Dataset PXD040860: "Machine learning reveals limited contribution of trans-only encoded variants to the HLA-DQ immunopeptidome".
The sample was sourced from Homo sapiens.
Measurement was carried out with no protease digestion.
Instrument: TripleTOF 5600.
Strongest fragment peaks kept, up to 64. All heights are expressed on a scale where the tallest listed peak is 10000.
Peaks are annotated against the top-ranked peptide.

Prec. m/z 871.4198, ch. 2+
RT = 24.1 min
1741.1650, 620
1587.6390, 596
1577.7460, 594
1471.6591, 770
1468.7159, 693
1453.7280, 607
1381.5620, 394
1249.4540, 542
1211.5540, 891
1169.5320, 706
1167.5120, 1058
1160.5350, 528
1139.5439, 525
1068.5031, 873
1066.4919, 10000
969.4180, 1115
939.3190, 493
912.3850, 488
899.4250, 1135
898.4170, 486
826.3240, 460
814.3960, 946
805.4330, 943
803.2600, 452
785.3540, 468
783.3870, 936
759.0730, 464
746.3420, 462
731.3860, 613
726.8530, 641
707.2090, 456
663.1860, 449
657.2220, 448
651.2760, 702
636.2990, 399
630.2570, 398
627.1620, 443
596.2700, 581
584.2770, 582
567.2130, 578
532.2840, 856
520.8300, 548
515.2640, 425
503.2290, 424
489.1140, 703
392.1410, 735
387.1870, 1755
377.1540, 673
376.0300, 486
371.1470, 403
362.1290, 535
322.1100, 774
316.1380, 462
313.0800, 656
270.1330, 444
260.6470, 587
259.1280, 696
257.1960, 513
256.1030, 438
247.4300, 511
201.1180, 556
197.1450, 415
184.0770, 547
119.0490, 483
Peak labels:
b10: 969.4180
y5: 532.2840
b9: 912.3850
y5-NH3: 515.2640
b4: 371.1470
Top hit: SPDAPEDEAGIKKAAEN
P(correct): 0.85
Molecular formula: C72H116N20O30; Theoretical neutral mass: 1740.8166 Da; Error: +4.8 ppm; Matched intensity: 7%; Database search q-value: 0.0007; Organism: Homo sapiens; Order not fixed by the main ion series: S1-A4, P5-A9, I11-K12, K13-N17